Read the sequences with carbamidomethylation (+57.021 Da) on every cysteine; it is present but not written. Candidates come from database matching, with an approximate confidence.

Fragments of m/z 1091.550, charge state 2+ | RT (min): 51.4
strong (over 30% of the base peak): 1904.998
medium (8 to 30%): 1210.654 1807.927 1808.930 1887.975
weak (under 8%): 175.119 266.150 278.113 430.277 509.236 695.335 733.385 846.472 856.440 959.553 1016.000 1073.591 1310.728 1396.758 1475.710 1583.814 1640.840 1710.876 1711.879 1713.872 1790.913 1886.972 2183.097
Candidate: YNPPAGGESVHNLLSTDLAAR
Confidence in the match: high
Modified residues: none
Molecular formula: C94H148N28O32
Calculated mass: 2181.0814 Da
Share of listed intensity explained: 76%
Stretches of unproven order: Y1-N2, A5-E8, S9-V10, S15-D17, L18-A20
Interpreted peaks: 175.119 y(1), 266.150 int. PPA, 278.113 b(2), 430.277 y(4), 509.236 int. PPAGGE, 733.385 y(7), 846.472 y(8), 959.553 y(9), 1073.591 y(10), 1210.654 y(11), 1396.758 y(13), 1710.876 y(17), 1711.879 y(17) isotope, 1790.913 y(18)-NH3, 1807.927 y(18), 1886.972 y(19)-H2O, 1904.998 y(19)

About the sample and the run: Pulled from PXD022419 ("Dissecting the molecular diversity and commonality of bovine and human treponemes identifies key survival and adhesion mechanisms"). Experimental condition: organism: Treponema phagedenis; material: cell pellet. Digestion enzyme: trypsin. What were the spectra measured on? Q Exactive.